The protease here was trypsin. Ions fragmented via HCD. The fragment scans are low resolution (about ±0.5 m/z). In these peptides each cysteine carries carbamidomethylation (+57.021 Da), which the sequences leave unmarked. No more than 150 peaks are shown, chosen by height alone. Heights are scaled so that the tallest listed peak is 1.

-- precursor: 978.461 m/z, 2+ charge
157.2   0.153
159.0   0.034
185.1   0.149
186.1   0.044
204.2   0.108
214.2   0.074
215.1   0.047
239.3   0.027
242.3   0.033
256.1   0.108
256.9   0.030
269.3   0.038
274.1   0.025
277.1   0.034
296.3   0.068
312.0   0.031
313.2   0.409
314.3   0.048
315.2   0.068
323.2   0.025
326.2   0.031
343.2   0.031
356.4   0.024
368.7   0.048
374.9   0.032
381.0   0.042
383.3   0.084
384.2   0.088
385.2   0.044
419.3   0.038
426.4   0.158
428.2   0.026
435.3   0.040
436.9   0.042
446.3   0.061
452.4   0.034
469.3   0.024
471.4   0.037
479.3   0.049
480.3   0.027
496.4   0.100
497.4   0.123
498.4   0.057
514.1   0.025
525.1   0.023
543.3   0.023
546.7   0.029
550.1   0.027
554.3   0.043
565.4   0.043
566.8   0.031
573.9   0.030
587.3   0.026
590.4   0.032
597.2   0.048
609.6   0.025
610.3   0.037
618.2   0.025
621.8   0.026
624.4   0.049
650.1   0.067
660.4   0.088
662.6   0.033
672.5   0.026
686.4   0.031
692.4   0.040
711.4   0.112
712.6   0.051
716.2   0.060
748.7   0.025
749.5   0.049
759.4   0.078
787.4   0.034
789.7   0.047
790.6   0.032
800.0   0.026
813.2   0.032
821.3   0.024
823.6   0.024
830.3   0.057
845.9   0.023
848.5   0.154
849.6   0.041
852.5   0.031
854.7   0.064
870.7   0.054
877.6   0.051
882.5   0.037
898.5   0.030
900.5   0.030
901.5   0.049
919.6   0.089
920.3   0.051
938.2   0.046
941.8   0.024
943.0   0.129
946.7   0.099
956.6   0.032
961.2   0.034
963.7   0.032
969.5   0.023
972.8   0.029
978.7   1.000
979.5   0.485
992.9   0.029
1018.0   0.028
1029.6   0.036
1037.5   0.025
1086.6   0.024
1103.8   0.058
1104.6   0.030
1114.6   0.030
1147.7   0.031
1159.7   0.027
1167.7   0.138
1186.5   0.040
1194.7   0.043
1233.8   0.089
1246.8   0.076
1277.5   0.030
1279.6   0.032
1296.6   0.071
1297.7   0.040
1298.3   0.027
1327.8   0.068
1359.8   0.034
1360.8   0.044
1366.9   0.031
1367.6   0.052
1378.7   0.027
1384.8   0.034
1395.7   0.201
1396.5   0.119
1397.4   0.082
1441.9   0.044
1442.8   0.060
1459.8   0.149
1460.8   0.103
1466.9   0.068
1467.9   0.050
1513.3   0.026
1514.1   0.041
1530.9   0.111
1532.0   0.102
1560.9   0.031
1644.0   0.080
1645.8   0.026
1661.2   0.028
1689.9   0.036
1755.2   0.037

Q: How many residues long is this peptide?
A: Residue count: 17.

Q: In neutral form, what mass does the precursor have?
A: Evaluating 2 × (m/z − 1.00728) gives 1954.907 Da.

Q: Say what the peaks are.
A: 204.2 y2 +GK, 496.4 y4 +YE, 711.4 y6 +NT, 848.5 y7 +H, 919.6 y8 +A, 1167.7 y10 +M[+15.9949]T, 1296.6 y11 +E, 1459.8 y12 +Y, 1530.9 y13 +A, 1644.0 y14 +L, 943.0 y16++ +LQ, 185.1 b2 +AL, 313.2 b3 +Q, 426.4 b4 +L, 497.4 b5 +A, 660.4 b6 +Y, 1037.5 b9 +EM[+15.9949]T, 1359.8 b12 +AHN, 901.5 y8-H2O, 1279.6 y11-NH3, 296.3 b3-NH3, 1442.8 b13-H2O, 157.2 a2, 969.5 parent-H2O++, 712.6 y6 isotope, 849.6 y7 isotope, 1297.7 y11 isotope, 1532.0 y13 isotope

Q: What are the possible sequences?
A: ALQLAYEM[+15.9949]TAHNTYEGK
Confidence: 0.99
Close rivals: none

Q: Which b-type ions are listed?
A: b2, b3, b4, b5, b6, b9 and b12.

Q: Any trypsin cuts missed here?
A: No, none.

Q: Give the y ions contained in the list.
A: y2, y4, y6, y7, y8, y10, y11, y12, y13, y14 and y16.